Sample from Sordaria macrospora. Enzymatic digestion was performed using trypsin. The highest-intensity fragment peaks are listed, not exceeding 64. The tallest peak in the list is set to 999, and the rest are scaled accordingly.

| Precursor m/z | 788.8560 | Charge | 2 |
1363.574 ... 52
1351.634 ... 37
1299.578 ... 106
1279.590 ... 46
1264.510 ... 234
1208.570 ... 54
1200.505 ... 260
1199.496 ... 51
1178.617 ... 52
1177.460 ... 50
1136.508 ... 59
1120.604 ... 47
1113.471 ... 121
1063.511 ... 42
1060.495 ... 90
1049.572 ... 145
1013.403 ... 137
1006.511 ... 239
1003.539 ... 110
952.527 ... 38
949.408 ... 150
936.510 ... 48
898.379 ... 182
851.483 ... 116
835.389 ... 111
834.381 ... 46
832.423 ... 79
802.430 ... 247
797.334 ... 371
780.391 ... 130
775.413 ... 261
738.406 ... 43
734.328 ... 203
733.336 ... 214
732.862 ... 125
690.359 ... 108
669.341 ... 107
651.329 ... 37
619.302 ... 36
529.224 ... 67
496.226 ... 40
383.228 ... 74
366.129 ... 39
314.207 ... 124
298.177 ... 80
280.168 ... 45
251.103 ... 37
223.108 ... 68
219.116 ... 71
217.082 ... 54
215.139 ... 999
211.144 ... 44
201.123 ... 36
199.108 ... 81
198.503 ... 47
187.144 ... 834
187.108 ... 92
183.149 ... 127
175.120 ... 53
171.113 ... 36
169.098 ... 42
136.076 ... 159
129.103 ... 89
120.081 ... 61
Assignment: TLVSYDTPGM[Oxidation]AM[Oxidation]MK (50%) / TLVSYDTPGM[Oxidation]AMM[Oxidation]K (45%)
Source protein: chitinase (SMACR_06074, A0A8S8ZG41) | Protein positions: 450-463 | Observed mass: 1575.697 Da
Peak annotations (first sequence): 129.10 = y1-H2O | 136.08 = imm. Y | 187.14 = a2 | 215.14 = b2 | 314.21 = b3 | 366.13 = int SYD | 383.23 = b4-H2O | 496.23 = y4 | 733.34 = y7-CH4SO | 780.39 = b7 | 797.33 = y7 | 834.38 = y8-CH4SO | 898.38 = y8 | 949.41 = y9-CH4SO | 1013.40 = y9 | 1299.58 = b12